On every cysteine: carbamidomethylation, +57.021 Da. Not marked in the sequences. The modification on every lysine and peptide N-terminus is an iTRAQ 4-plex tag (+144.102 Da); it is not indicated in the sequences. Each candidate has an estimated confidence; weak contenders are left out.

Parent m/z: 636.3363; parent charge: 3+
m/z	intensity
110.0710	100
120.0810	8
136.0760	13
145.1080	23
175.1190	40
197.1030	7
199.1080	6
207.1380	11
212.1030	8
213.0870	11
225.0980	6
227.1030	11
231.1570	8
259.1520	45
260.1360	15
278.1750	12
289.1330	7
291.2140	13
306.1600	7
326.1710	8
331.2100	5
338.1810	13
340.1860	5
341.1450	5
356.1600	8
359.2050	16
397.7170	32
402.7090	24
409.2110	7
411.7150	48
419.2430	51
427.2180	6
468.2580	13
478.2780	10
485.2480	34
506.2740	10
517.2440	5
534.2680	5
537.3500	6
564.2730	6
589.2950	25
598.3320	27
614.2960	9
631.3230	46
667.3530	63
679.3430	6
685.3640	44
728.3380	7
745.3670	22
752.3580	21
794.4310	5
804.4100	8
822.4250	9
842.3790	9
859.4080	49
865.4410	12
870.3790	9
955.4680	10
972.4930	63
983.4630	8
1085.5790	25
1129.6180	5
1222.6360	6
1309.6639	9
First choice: NPEISHLLNNPDIMR
Conf.: secure, 99%
Competing matches: nothing close
Modified residues: only the fixed ones; Elemental formula: C79[13C]3H135N24[15N]O25S; Calculated mass: 1905.9853 Da; Share of listed intensity explained: 78%; Bond coverage: 13 of 14; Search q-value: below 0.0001; Taxon: Mus musculus; Order not shown by the fragments: P2-E3
Fragment assignments:
110.0710	100	imm(H)
120.0810	8	?
136.0760	13	?
145.1080	23	cleaved tag
175.1190	40	y1
197.1030	7	internal SH-CO
199.1080	6	internal PE-CO
207.1380	11	?
212.1030	8	internal NP
213.0870	11	internal PD
225.0980	6	internal SH
227.1030	11	internal PE
231.1570	8	a1
259.1520	45	b1
260.1360	15	?
278.1750	12	?
289.1330	7	y2-NH3
291.2140	13	?
306.1600	7	y2
326.1710	8	internal PDI
331.2100	5	?
338.1810	13	internal ISH
340.1860	5	internal PEI
341.1450	5	?
356.1600	8	?
359.2050	16	?
397.7170	32	?
402.7090	24	b6-H2O++
409.2110	7	?
411.7150	48	b6++
419.2430	51	y3
427.2180	6	internal PEIS
468.2580	13	b7++
478.2780	10	internal HLLN
485.2480	34	b3
506.2740	10	?
517.2440	5	y4-NH3
534.2680	5	y4
537.3500	6	?
564.2730	6	?
589.2950	25	?
598.3320	27	b4
614.2960	9	y5-NH3
631.3230	46	y5
667.3530	63	b5-H2O
679.3430	6	?
685.3640	44	b5
728.3380	7	y6-NH3
745.3670	22	y6
752.3580	21	?
794.4310	5	a6
804.4100	8	b6-H2O
822.4250	9	b6
842.3790	9	y7-NH3
859.4080	49	y7
865.4410	12	?
870.3790	9	?
955.4680	10	y8-NH3
972.4930	63	y8
983.4630	8	?
1085.5790	25	y9
1129.6180	5	?
1222.6360	6	y10
1309.6639	9	y11

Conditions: The biological material was derived from Mus musculus. Pooled sperm proteins reduced with DTT, alkylated with iodoacetamide, trypsin digested overnight, iTRAQ labelled; analysed on a Q Exactive. Sample details: material: sperm; itraq mix: Cmtm4 knockout and wild type. Enzymatic digestion was performed using trypsin. The instrument used was Q Exactive.